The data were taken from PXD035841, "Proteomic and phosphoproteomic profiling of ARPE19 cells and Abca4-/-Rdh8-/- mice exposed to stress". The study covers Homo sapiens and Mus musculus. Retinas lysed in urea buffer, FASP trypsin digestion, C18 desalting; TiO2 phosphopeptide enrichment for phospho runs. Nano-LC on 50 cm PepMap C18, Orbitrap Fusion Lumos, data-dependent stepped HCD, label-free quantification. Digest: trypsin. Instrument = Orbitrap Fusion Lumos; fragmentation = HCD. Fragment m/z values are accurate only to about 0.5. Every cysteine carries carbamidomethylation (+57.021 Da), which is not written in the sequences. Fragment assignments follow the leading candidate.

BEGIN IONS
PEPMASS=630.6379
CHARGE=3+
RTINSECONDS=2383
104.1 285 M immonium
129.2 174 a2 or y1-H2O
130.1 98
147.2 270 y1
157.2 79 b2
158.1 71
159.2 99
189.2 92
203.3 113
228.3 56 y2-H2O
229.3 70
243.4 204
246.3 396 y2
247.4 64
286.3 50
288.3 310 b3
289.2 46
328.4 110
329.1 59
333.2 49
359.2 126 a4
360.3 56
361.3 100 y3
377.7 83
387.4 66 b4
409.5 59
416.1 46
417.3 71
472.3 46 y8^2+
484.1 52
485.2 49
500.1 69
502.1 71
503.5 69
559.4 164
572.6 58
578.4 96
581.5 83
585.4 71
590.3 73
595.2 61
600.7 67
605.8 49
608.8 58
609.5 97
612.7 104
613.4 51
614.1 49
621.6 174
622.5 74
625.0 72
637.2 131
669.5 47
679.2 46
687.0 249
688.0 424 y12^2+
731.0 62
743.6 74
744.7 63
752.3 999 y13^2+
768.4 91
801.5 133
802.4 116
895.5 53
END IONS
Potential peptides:
1. VGMVETN[+0.9840]SQDRPVDDVK	unlikely, 35%
2. VGMVETNSQDRPVDDVK as its M+1 isotope	unlikely, 35%
3. VGMVETNSQ[+0.9840]DRPVDDVK	unlikely, 30%
Precursor neutral mass: 1888.892 Da